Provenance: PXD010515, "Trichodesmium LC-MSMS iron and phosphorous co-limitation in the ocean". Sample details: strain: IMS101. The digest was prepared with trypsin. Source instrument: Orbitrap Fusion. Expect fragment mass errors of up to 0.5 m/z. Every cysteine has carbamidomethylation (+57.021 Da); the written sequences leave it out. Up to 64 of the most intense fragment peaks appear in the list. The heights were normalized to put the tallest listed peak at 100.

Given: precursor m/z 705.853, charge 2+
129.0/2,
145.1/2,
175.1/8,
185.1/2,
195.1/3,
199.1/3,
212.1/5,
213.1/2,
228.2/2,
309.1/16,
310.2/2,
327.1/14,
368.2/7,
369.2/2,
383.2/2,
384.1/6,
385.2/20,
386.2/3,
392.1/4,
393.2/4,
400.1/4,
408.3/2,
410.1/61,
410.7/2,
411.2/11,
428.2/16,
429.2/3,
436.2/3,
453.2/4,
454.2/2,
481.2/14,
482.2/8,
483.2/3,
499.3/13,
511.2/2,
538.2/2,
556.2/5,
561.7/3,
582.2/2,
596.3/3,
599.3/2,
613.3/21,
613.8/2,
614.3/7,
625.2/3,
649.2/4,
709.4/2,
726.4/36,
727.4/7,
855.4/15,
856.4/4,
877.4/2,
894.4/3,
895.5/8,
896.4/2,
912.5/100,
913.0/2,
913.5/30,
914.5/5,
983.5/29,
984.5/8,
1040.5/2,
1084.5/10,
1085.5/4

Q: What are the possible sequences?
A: (-17.03)-QSQTAGELNNPIR (near certain, 99%)

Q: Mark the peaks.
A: 175.1 (y1) | 385.2 (y3) | 499.3 (y4) | 613.3 (y5) | 726.4 (y6) | 855.4 (y7) | 912.5 (y8) | 983.5 (y9) | 1084.5 (y10) | 199.1 (b2) | 327.1 (b3) | 428.2 (b4) | 556.2 (b6) | 368.2 (y3-NH3) | 596.3 (y5-NH3) | 709.4 (y6-NH3) | 309.1 (b3-H2O) | 410.1 (b4-H2O) | 481.2 (b5-H2O) | 538.2 (b6-H2O) | 400.1 (a4) | 369.2 (y3-NH3 iso1) | 386.2 (y3 iso1) | 429.2 (b4 iso1) | 727.4 (y6 iso1) | 856.4 (y7 iso1) | 984.5 (y9 iso1) | 1085.5 (y10 iso1)

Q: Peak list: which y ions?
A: y1, y3, y4, y5, y6, y7, y8, y9 and y10.

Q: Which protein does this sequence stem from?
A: Ferredoxin--NADP reductase (Tery_3658, Q10YF4), residues 35 to 47.

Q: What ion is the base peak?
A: That peak, m/z 912.5, is y8: the last 8 residues (GELNNPIR), charge 1+.

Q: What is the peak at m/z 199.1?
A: The signal at m/z 199.1 is annotated b2: the first 2 residues (QS), charge 1+.